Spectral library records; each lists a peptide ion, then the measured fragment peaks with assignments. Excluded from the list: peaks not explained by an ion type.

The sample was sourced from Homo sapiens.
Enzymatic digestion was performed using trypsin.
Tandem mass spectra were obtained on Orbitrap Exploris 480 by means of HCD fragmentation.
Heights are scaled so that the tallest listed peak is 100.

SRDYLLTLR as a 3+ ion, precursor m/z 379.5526
136.076   42 Imm-Y, 158.092   10 y1-NH3, 175.119   73 y1,
187.144   26 internal-LT-CO, 197.130   6 internal-LT-H2O, 199.180   35 internal-LL-CO,
215.139   13 internal-LT, 227.115   7 b2-NH3, 227.175   7 internal-LL,
271.177   13 y2-NH3, 288.203   24 y2, 342.141   7 b3-NH3,
359.167   61 b3, 372.226   5 y3-NH3, 389.250   100 y3,
484.326   16 y4-H2O, 494.234   36 a4, 502.334   70 y4,
522.231   97 b4, 607.318   45 a5, 635.313   64 b5
Probability: 0.99

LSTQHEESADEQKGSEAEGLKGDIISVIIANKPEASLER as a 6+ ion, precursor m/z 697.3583
157.133   5 internal-IA-CO, 159.113   8 internal-SV-CO, 173.129   5 a2,
175.119   9 y1, 185.129   6 internal-IA, 187.108   4 internal-SV,
199.180   15 internal-II-CO, 201.123   7 b2, 227.175   7 internal-II,
243.145   12 internal-NK, 299.172   4 internal-IAN, 300.193   4 internal-ISV,
314.181   4 internal-QKG, 401.207   4 y7^2, 414.233   5 internal-LKGD,
465.255   8 y8^2, 522.276   10 y9^2, 549.283   5 b5-H2O,
557.795   36 y10^2, 575.314   7 y5, 614.338   53 y11^2,
670.880   30 y12^2, 704.355   4 y6, 720.415   5 y13^2,
763.931   10 y14^2, 771.351   4 b22^3, 801.409   100 y7,
809.706   17 b23^3, 825.372   4 b7, 847.399   10 b24^3,
878.887   4 b16^2, 879.395   5 b16^2+i, 929.505   7 y8,
978.930   6 b18^2, 1007.435   8 b19^2, 1043.546   9 y9,
1055.471   5 b20-NH3^2, 1063.984   13 b20^2, 1098.474   7 b10,
1114.591   11 y10, 1355.571   7 b12
Probability: 0.99

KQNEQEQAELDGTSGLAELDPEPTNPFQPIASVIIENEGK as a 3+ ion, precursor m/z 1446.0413
129.102   6 y1-H2O, 201.087   4 internal-AE, 204.134   9 y2,
227.103   8 internal-PE, 245.128   4 internal-PF, 295.139   8 internal-PTN-H2O,
313.152   18 internal-PTN, 373.187   15 internal-PFQ, 447.220   14 y4,
539.245   9 internal-PEPTN, 558.256   5 y5-H2O, 576.262   25 y5,
581.366   5 internal-PIASVI, 685.328   15 internal-PTNPFQ, 689.345   23 y6,
757.346   8 b6, 799.364   5 b15-H2O^2, 802.429   22 y7,
821.444   7 y15^2, 885.403   11 b7, 901.493   6 y8,
939.420   5 b8-NH3, 956.444   12 b8, 969.014   4 y18-NH3^2,
977.518   15 y18^2, 978.016   21 y18^2+i, 988.534   19 y9,
1059.567   19 y10, 1082.056   4 y20-NH3^2, 1085.485   17 b9,
1090.565   16 y20^2, 1198.563   11 b10, 1252.675   5 y12-NH3,
1269.703   100 y12, 1313.603   18 b11, 1380.738   8 y13-NH3,
1397.767   7 y13, 1471.680   6 b13, 1558.707   5 b14,
1641.883   34 y15, 1728.806   6 b16, 1799.843   4 b17,
1954.022   9 y18, 2156.976   11 b20, 2180.124   6 y20
Probability: 0.99

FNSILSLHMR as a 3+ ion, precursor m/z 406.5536
120.081   100 Imm-F, 173.129   25 internal-SI-CO, 174.087   3 internal-NS-CO,
175.119   18 y1, 184.072   3 internal-NS-H2O, 201.124   11 internal-SI,
202.082   5 internal-NS, 222.113   5 y3^2, 245.092   5 b2-NH3,
262.118   4 b2, 306.160   6 y2, 315.167   4 internal-NSI,
322.170   5 y5^2, 338.182   3 internal-SLH, 378.715   6 y6^2,
426.194   3 y3-NH3, 443.217   12 y3, 556.300   9 y4,
643.333   31 y5, 739.399   3 y6-NH3, 756.418   32 y6,
869.502   4 y7
Probability: 0.99

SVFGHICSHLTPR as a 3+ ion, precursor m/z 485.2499
120.081   48 Imm-F, 159.113   100 a2, 167.093   6 internal-GH-CO,
175.119   17 y1, 187.108   17 b2, 187.142   8 internal-LT-CO,
195.088   22 internal-GH, 215.139   6 internal-LT, 223.155   9 internal-HI-CO,
251.150   6 internal-HI, 255.145   6 y2-NH3, 272.171   10 y2,
308.170   5 internal-GHI, 312.185   4 y5^2, 342.156   25 internal-FGH,
373.220   15 y3, 423.218   6 y11^3, 463.745   8 y8^2,
532.277   14 y9^2, 560.784   10 y10^2, 623.359   5 y5,
634.320   10 y11^2, 710.390   8 y6, 813.404   42 y7,
926.487   27 y8
Probability: 0.99